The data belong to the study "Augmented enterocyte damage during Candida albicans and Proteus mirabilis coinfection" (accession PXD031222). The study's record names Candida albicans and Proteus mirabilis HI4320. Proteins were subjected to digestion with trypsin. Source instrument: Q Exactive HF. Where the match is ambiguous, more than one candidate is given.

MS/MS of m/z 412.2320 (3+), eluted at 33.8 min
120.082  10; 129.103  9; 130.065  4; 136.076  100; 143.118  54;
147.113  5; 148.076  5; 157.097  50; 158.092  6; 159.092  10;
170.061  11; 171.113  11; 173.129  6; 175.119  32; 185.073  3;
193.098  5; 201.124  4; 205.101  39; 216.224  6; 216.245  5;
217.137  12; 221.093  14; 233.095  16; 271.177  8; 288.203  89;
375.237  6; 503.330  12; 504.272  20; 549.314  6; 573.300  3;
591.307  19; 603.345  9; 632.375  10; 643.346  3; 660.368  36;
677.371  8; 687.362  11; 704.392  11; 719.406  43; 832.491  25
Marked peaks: 147.11 [y1] | 503.33 [y4] | 632.38 [y5] | 719.41 [y6] | 832.49 [y7] | 171.11 [b2] | 129.10 [y1-18] | 143.12 [a2]
ID: AVTMISESLRK - confident
Molecular formula: C52H95N15O17S
Calculated monoisotopic mass: 1233.6751 Da
Mass error: -0.8 ppm
Matched intensity: 23%
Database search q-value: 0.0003
Species: Proteus mirabilis
Measured neutral mass: 1233.674 Da
Order taken from the database: A1-V2, T3-M4, S8-R10